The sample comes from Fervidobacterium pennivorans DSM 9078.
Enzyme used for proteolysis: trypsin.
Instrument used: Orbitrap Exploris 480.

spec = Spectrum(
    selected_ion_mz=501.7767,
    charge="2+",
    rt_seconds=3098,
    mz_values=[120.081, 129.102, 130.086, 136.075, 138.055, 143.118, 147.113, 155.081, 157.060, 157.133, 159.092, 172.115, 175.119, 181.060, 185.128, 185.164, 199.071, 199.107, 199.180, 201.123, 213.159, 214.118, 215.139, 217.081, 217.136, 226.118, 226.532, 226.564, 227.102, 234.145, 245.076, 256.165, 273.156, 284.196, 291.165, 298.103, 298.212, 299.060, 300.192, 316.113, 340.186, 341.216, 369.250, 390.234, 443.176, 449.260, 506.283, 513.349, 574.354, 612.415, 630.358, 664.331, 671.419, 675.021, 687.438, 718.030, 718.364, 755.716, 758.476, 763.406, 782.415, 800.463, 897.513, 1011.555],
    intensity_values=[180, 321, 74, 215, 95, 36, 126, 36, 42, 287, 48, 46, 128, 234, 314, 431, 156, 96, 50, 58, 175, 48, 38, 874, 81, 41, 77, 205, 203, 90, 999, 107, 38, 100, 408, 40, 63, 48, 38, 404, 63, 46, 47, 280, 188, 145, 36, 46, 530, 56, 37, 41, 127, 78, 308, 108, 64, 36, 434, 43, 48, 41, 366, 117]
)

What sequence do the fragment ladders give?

With m/z 501.7767 and charge 2+, the precursor has a neutral mass of 1001.539 Da.

y ladder from the C-terminus, baseline water + proton = 19.018:
y1 147.113: +128.095 = K
y2 234.145: +87.032 = S
y3 291.165: +57.020 = G
y4 390.234: +99.069 = V
y6 574.354: +184.120 = a gap (could be A + L/I, in either order)
y7 687.438: +113.084 = L/I
y8 758.476: +71.038 = A
MH+ minus the last y ion: 244.07 = a gap (could be D + E, or M(+15.99) + P, in either order)

b series, read from the N-terminus, beginning at a proton (1.007):
b2 245.076: +244.069 = a gap (could be D + E, or M(+15.99) + P, in either order)
b3 316.113: +71.037 = A

Putting the steps together: [gap 244.069]AL[gap 184.120]VGSK. This is not a full sequence. Read L as L or I.

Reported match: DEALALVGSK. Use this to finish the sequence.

The gap of 244.069 is DE, calculated 244.070.
The gap of 184.120 is AL, calculated 184.121.
Calculated mass 1001.539 Da; observed 1001.539 Da.

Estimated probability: 99%
Ion assignments: b2 245.076, a2 217.081, y6 574.354, y8 758.476, int. LV-CO 185.164, y3 291.165, b3 316.113, y1-H2O 129.102, int. AL 185.128, y7 687.438, int. AL-CO 157.133, y4 390.234, int. LV 213.159, y1 147.113, int. ALA 256.165, int. ALV 284.196, y2 234.145, y1-NH3 130.086, int. LAL 298.212, int. ALAL 369.250, int. ALVG 341.216, b3-H2O 298.103, y3-H2O 273.156